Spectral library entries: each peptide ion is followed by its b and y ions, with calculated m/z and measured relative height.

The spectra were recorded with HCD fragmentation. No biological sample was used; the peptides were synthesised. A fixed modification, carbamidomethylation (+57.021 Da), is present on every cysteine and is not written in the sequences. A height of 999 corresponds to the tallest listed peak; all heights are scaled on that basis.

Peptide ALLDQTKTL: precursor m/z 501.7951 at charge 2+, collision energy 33
132.102 [140] [y1+]
185.128 [999] [b2+]
233.150 [253] [y2+]
298.213 [68] [b3+]
361.245 [284] [y3+]
409.735 [38] [y7++]
413.239 [29] [b4+]
462.292 [242] [y4+]
590.351 [216] [y5+]
642.346 [60] [b6+]
705.378 [661] [y6+]
770.441 [23] [b7+]
818.462 [563] [y7+]
871.488 [76] [b8+]
931.546 [22] [y8+]

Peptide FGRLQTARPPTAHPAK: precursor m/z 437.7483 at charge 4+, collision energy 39
147.113 [977] [y1+]
158.105 [82] [y3++]
205.097 [47] [b2+]
218.150 [646] [y2+]
226.634 [47] [y4++]
310.847 [44] [b8+++]
315.203 [999] [y3+]
343.198 [52] [b9+++]
352.198 [35] [b6++]
361.198 [253] [b3+]
361.203 [253] [y7++]
409.730 [55] [y8++]
452.262 [85] [y4+]
465.767 [292] [b8++]
474.282 [70] [b4+]
514.293 [72] [b9++]
523.299 [92] [y5+]
534.306 [39] [y15+++]
573.823 [70] [y11++]
602.341 [81] [b5+]
613.344 [542] [b11++]
624.346 [84] [y6+]
648.862 [442] [b12++]
694.394 [57] [y13++]
703.389 [307] [b6+]
717.392 [192] [b13++]
721.399 [53] [y7+]
774.426 [53] [b7+]
818.452 [67] [y8+]

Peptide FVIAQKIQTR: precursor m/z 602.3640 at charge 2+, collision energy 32
175.119 [999] [y1+]
247.144 [313] [b2+]
422.754 [114] [y7++]
479.296 [166] [y8++]
517.309 [140] [y4+]
645.404 [191] [y5+]
773.463 [194] [y6+]
844.500 [501] [y7+]
957.584 [316] [y8+]

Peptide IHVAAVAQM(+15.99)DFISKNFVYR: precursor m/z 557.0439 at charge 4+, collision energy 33
175.119 [195] [y1+]
251.150 [416] [b2+]
296.184 [19] [b6++]
331.703 [60] [b7++]
338.182 [186] [y2+]
350.219 [308] [b3+]
413.732 [93] [y6++]
421.256 [273] [b4+]
437.251 [259] [y3+]
457.248 [180] [y7++]
469.250 [17] [b9++]
492.293 [999] [b5+]
513.790 [158] [y8++]
584.319 [288] [y4+]
587.324 [231] [y9++]
591.361 [825] [b6+]
644.838 [270] [y10++]
662.398 [235] [b7+]
698.362 [470] [y5+]
718.356 [265] [y11++]
782.385 [32] [y12++]
790.457 [82] [b8+]
817.903 [83] [y13++]
826.457 [235] [y6+]
867.438 [27] [y14++]
913.489 [748] [y7+]
1026.573 [195] [y8+]
1173.641 [82] [y9+]
1288.668 [47] [y10+]

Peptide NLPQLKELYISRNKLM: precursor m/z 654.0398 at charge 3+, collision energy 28
150.058 [38] [y1+]
228.134 [141] [b2+]
263.142 [22] [y2+]
325.187 [11] [b3+]
391.237 [7] [y3+]
512.784 [11] [y8++]
550.311 [11] [b9++]
566.330 [16] [b5+]
569.326 [13] [y9++]
633.847 [19] [y10++]
697.895 [25] [y11++]
748.413 [44] [y6+]
754.437 [43] [y12++]
818.466 [34] [y13++]
823.467 [8] [b7+]
849.489 [73] [b14++]
861.497 [29] [y7+]
866.993 [999] [y14++]
906.031 [21] [b15++]
936.551 [11] [b8+]
1024.561 [24] [y8+]
1099.615 [11] [b9+]
1137.645 [11] [y9+]

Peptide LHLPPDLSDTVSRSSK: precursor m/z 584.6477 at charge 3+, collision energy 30
147.113 [72] [y1+]
234.145 [17] [y2+]
251.150 [406] [b2+]
364.234 [273] [b3+]
382.717 [21] [y7++]
440.230 [7] [y8++]
477.278 [7] [y4+]
483.746 [24] [y9++]
540.288 [9] [y10++]
564.310 [58] [y5+]
646.328 [91] [y12++]
663.378 [40] [y6+]
673.367 [51] [b6+]
694.854 [999] [y13++]
751.396 [260] [y14++]
786.451 [8] [b7+]
819.926 [12] [y15++]
879.453 [44] [y8+]
966.485 [48] [y9+]
1079.569 [10] [y10+]
1291.649 [45] [y12+]

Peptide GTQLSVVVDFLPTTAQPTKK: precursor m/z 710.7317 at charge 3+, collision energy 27
147.113 [40] [y1+]
159.076 [78] [b2+]
275.208 [21] [y2+]
287.135 [374] [b3+]
400.219 [164] [b4+]
473.308 [153] [y4+]
486.280 [340] [y9++]
487.251 [80] [b5+]
542.822 [58] [y10++]
586.320 [35] [b6+]
601.367 [26] [y5+]
616.356 [49] [y11++]
672.404 [39] [y6+]
673.869 [138] [y12++]
685.388 [18] [b7+]
723.404 [301] [y13++]
772.938 [495] [y14++]
773.452 [456] [y7+]
822.472 [313] [y15++]
865.988 [804] [y16++]
874.499 [60] [y8+]
899.483 [42] [b9+]
922.530 [414] [y17++]
971.552 [999] [y9+]
986.559 [68] [y18++]
1046.552 [14] [b10+]
1084.636 [113] [y10+]
1231.704 [72] [y11+]
1346.731 [100] [y12+]
1445.800 [46] [y13+]
1544.868 [16] [y14+]

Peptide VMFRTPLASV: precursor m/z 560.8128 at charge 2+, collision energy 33
118.086 [333] [y1+]
205.118 [933] [y2+]
231.116 [120] [b2+]
276.155 [50] [y3+]
318.170 [27] [b5++]
366.697 [64] [b6++]
423.239 [41] [b7++]
486.292 [51] [y5+]
534.286 [121] [b4+]
635.333 [163] [b5+]
743.441 [67] [y7+]
845.470 [595] [b7+]
890.509 [581] [y8+]
916.507 [999] [b8+]
1003.539 [322] [b9+]
1021.550 [150] [y9+]

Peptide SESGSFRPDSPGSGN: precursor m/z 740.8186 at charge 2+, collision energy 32
133.061 [490] [y1+]
190.082 [329] [y2+]
217.082 [745] [b2+]
277.114 [171] [y3+]
304.114 [126] [b3+]
334.136 [52] [y4+]
361.135 [28] [b4+]
431.188 [999] [y5+]
448.167 [30] [b5+]
517.239 [12] [y10++]
518.221 [161] [y6+]
525.728 [19] [b10++]
560.755 [5] [y11++]
574.254 [11] [b11++]
595.236 [12] [b6+]
602.765 [49] [b12++]
632.781 [13] [y13++]
646.281 [46] [b13++]
674.792 [23] [b14++]
730.300 [149] [y8+]
751.337 [353] [b7+]
848.390 [10] [b8+]
886.401 [156] [y9+]
963.417 [470] [b9+]
1033.470 [165] [y10+]
1050.449 [502] [b10+]
1120.502 [90] [y11+]
1147.501 [5] [b11+]
1177.523 [162] [y12+]
1204.523 [172] [b12+]
1264.555 [375] [y13+]
1291.555 [158] [b13+]
1348.576 [103] [b14+]